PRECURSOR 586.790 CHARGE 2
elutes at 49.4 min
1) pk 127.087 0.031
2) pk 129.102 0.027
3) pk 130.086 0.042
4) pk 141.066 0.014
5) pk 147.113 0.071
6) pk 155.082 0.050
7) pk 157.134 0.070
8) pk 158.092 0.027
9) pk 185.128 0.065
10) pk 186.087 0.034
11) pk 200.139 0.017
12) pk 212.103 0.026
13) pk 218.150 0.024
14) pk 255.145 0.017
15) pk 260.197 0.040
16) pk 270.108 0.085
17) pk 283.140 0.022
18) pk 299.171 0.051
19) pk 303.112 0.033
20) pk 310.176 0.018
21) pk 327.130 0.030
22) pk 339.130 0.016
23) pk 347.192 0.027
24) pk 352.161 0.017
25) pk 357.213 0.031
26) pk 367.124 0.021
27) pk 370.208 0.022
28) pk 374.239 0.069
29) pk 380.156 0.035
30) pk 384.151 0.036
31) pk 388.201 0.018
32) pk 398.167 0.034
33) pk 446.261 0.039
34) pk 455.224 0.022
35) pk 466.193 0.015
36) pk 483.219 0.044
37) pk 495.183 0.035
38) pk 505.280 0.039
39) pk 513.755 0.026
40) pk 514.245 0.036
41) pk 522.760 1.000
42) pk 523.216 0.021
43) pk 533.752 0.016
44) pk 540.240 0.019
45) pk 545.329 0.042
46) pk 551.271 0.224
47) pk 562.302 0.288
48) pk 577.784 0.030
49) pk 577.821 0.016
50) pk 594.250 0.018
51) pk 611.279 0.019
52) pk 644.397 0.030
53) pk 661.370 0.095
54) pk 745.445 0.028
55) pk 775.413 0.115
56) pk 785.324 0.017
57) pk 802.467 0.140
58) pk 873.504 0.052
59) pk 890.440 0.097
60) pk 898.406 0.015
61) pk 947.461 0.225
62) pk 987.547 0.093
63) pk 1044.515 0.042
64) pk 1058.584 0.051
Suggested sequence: AGPGDNVGMNIK (confidence 99%)
Monoisotopic mass: 1171.5656 Da
Matched intensity: 74%
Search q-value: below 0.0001
Measured neutral mass: 1171.565 Da
Peak identities: GP-CO internal 127.087 | y1-H2O 129.102 | y1-NH3 130.086 | y1 147.113 | GP internal 155.082 | GPG internal 212.103 | a4 255.145 | y2 260.197 | PGD internal 270.108 | b4 283.140 | GMN internal 303.112 | GPGD internal 327.130 | y3-NH3 357.213 | y3 374.239 | b5-H2O 380.156 | PGDN internal 384.151 | b5 398.167 | PGDNV internal 483.219 | b6-NH3 495.183 | y4 505.280 | y10-H2O²⁺ 513.755 | y10-NH3²⁺ 514.245 | y10²⁺ 522.760 | PGDNVG internal 540.240 | y11²⁺ 551.271 | y5 562.302 | precursor-H2O²⁺ 577.784 | b7-NH3 594.250 | b7 611.279 | y6 661.370 | y7 775.413 | y8 890.440 | y9 947.461 | y10 1044.515

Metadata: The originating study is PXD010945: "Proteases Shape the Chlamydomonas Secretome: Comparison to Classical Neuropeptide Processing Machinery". Derived from Chlamydomonas reinhardtii. Sample details: material: soluble secretome of mating gametes; extract: SDS-PAGE gel slice, tryptic digest. Protein cleavage by trypsin. For these measurements the instrument was Orbitrap Fusion.